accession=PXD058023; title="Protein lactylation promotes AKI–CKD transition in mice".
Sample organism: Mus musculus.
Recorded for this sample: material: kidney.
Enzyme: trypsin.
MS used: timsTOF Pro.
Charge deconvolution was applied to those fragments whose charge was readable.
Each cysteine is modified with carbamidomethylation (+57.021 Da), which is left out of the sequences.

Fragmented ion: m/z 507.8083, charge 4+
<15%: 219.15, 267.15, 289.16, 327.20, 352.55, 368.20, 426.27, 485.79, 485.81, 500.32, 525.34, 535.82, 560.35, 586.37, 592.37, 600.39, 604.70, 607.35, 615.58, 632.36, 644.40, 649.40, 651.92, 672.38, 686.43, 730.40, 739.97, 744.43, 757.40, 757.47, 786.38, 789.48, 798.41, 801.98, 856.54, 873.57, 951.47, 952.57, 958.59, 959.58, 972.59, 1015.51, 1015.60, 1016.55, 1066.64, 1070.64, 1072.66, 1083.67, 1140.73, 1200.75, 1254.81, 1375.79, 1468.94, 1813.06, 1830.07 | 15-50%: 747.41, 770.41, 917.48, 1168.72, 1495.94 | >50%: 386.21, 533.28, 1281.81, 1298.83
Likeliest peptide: VVQVVKPHAPLIK(+86.04)FPNR - 0.90
Modified residues: hydroxyisobutyrylation on K13; Chemical formula: C96H158N26O22; Monoisotopic mass: 2027.2044 Da; Precursor error: -0.2 ppm; Backbone bonds with an ion: 12 of 16; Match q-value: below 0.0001; Observed mass: 2027.204 Da; Residues the ladder does not order: P7-A9, N16-R17
Ions assigned:
y4++	267.15
y2	289.16
b3	327.20
b10+++	352.55
y3-H2O	368.20
y3	386.21
b4	426.27
b5	525.34
y4	533.28
y8++	535.82
b13-NH3++	739.97
y5	747.41
y13++	801.98
b9	958.59
y8	1070.64
a11	1140.73
b11	1168.72
b12	1281.81
y11	1375.79
b13	1495.94
y15-NH3	1813.06
y15	1830.07